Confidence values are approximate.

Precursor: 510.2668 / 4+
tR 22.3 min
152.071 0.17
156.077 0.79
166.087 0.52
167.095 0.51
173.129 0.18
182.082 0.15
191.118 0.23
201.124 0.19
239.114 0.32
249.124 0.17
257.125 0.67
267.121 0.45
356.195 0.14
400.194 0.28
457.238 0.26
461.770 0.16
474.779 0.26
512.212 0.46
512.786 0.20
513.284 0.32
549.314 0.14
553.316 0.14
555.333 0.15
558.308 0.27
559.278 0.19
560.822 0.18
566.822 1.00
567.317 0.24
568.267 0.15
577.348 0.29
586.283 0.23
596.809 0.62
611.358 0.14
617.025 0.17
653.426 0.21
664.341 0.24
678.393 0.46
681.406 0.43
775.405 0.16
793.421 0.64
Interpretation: DARKPIPGQNDLFETVTH (highly likely)
Modifications: none
Chemical formula: C89H140N26O29
Precursor error: +5.0 ppm
Measured neutral mass: 2037.038 Da
Cleavage: one end was not made by the enzyme
Order taken from the database: D1-I6, P7-D11, L12-F13
Identified fragments: 156.077 is y1 | 239.114 is y2-18 | 257.125 is y2 | 356.195 is y3 | 457.238 is y4 | 512.212 is int PGQND | 586.283 is y5 | 596.809 is b11(2+) | 681.406 is b6

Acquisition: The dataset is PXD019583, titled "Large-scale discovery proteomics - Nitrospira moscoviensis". In terms of species, the sample is from Nitrospira moscoviensis. The sample: strain: M-1; genome: NZ_CP011801.1; material: cells; medium: NOB mineral salts medium with nitrite; setting: membrane bioreactor, steady state; extract: membrane protein fraction (DDM solubilised). Digestion protease: chymotrypsin. Note that the instrument was Q Exactive.